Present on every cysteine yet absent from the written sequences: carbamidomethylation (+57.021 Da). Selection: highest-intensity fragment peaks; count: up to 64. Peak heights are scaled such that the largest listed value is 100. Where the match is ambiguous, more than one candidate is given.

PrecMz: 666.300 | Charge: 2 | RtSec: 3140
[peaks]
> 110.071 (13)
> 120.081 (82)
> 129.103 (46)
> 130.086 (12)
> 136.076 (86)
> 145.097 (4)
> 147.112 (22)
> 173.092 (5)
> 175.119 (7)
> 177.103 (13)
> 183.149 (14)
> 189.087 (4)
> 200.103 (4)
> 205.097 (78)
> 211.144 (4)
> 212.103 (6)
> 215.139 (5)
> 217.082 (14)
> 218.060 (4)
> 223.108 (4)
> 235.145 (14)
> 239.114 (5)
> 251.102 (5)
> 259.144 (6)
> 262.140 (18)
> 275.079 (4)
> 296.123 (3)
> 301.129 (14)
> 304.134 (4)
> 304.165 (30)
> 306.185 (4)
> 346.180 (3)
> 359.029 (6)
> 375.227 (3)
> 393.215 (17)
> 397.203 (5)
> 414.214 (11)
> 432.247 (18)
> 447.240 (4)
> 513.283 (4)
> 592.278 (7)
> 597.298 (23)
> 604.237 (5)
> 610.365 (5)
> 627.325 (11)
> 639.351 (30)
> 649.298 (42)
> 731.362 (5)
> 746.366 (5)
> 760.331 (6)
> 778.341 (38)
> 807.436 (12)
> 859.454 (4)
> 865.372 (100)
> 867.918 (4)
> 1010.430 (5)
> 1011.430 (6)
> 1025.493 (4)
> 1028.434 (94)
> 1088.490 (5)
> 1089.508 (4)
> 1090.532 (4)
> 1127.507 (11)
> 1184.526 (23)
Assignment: FGVYSEGCGLDK (near certain)
Modified residues: only the fixed ones | Theoretical neutral mass: 1330.5864 Da | Protein match: Inositol oxygenase (A0A3Q7GXV6) | Location: 223-234
Peak assignments: y(1) (147.112), y(2) (262.140), y(3) (375.227), y(4) (432.247), y(5) (592.278), y(6) (649.298), y(7) (778.341), y(8) (865.372), y(9) (1028.434), y(10) (1127.507), y(11) (1184.526), b(2) (205.097), b(3) (304.165), y(1)-H2O (129.103), y(1)-NH3 (130.086), y(7)-H2O (760.331), y(9)-H2O (1010.430), a(2) (177.103), int SE-CO (189.087), int SE (217.082), int GC (218.060), int YS-CO (223.108), int YS (251.102), int GCG (275.079), immonium F (120.081), immonium Y (136.076)

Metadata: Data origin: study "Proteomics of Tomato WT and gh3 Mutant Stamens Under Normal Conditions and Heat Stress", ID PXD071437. Taxonomy: Solanum lycopersicum. Experimental condition: strain: Micro-Tom; material: stamens from 10 mm floral buds. Cleavage enzyme: trypsin. The data come from Q Exactive.